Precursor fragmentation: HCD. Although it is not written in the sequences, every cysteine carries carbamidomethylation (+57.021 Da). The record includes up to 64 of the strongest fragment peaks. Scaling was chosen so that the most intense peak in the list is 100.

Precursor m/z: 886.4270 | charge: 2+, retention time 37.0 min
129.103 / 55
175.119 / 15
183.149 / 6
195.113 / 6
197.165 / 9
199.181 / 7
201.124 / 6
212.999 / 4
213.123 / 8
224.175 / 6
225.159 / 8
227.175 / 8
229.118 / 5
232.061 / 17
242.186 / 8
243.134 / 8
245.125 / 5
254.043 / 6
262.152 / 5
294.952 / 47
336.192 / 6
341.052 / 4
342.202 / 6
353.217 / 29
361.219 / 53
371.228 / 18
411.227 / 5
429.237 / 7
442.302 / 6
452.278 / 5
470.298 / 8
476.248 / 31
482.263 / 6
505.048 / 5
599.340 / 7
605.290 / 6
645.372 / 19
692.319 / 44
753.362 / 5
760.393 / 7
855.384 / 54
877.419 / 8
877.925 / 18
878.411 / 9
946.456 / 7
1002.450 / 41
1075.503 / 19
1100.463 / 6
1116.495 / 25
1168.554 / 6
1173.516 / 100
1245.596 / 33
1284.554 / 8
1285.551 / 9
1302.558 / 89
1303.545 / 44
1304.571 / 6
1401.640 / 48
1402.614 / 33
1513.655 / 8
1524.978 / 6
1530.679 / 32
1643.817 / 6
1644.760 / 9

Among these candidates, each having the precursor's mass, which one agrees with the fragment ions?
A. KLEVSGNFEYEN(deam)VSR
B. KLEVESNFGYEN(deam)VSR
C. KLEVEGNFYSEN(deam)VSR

KLEVEGNFYSEN(deam)VSR (C). Count the b and y ions that match: 11 for A, 13 for B and 17 for C.

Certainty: 99%
Ions assigned:
175.119: y1
201.124: EV-CO internal
224.175: b2-H2O
225.159: b2-NH3
229.118: EV internal
242.186: b2
243.134: LE internal
245.125: y2-NH3
262.152: y2
342.202: LEV internal
353.217: b3-H2O
361.219: y3
371.228: b3
442.302: a4
470.298: b4
476.248: y4
599.340: b5
605.290: y5
692.319: y6
855.384: y7
877.419: precursor-H2O 2+
877.925: precursor-NH3 2+
1002.450: y8
1116.495: y9
1173.516: y10
1284.554: y11-H2O
1285.551: y11-H2O iso1
1302.558: y11
1401.640: y12
1513.655: y13-NH3
1530.679: y13